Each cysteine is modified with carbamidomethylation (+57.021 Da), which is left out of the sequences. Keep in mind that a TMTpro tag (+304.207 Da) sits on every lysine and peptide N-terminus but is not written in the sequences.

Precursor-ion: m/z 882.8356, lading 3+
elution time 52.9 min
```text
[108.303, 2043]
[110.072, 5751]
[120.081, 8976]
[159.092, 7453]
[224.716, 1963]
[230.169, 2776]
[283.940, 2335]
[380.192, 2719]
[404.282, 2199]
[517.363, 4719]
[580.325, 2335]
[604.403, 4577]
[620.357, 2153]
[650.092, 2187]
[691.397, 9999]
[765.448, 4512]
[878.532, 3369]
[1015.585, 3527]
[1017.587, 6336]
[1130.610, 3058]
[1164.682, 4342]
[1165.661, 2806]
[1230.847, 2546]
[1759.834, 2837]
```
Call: IDSAPGLGDFLQLHIEQGK, 0.90
Modifications: only the fixed ones
Chemical formula: C107[13C]14H194N26[15N]4O35
Calculated mass: 2645.4674 Da
Precursor error: +6.6 ppm
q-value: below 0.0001
Neutral mass: 2645.485 Da
Order not shown by the fragments: I1-S3, P5-G8, F10-H14, E16-K19
Peak labels:
* 110.072 = immonium H
* 120.081 = immonium F
* 620.357 = b3
* 691.397 = b4
* 765.448 = y4
* 878.532 = y5
* 1015.585 = b8
* 1130.610 = b9

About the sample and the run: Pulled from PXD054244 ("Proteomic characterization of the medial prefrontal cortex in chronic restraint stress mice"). The sample was obtained from Mus musculus. Recorded for this sample: material: medial prefrontal cortex. enzyme=trypsin. Acquisition instrument: Orbitrap Fusion Lumos.